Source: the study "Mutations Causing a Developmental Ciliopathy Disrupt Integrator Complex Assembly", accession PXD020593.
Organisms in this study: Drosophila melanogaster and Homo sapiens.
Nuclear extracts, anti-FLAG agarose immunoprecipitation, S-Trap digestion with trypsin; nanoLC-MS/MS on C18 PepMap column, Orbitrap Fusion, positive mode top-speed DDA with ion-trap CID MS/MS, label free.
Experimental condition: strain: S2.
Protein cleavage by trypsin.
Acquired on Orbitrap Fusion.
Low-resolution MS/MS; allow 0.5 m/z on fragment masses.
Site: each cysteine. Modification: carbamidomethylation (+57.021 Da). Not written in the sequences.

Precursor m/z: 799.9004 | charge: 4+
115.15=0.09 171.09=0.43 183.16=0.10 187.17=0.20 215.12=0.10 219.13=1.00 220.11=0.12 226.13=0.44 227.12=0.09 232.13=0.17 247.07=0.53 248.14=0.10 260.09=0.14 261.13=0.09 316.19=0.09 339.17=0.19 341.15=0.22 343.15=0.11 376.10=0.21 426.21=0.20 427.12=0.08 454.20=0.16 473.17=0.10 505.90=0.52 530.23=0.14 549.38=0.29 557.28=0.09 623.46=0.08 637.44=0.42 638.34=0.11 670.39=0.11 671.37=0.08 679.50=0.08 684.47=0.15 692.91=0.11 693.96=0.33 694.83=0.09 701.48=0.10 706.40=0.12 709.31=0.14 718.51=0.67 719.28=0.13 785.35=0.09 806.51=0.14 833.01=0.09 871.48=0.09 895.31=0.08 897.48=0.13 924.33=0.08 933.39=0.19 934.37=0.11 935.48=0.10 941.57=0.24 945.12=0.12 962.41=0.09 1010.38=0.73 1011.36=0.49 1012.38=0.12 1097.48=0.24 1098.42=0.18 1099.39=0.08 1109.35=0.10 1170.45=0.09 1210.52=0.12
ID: DMEPLGWIHTQPNELPQLSPQDITTHAK [probable]
Modifications: none
Monoisotopic mass: 3195.5659 Da
Intensity explained: 45%
Backbone bonds with an ion: 11 of 27
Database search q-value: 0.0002
Species: Drosophila melanogaster
Stretches of unproven order: D1-M2, L5-Q11, P12-L15, P16-Q17, P20-Q21, T24-K28
Fragment matches:
| m/z | ion |
|---|---|
| 219.13 | a2 |
| 247.07 | b2 |
| 376.10 | b3 |
| 473.17 | b4 |
| 505.90 | y9^2 |
| 549.38 | y10^2 |
| 557.28 | y5 |
| 670.39 | y6 |
| 718.51 | y13^2 |
| 785.35 | y7 |
| 895.31 | y8-18 |
| 924.33 | b8-18 |
| 945.12 | y17^2 |
| 1010.38 | y9 |
| 1011.36 | y9 M+1 |
| 1097.48 | y10 |
| 1098.42 | y10 M+1 |
| 1210.52 | y11 |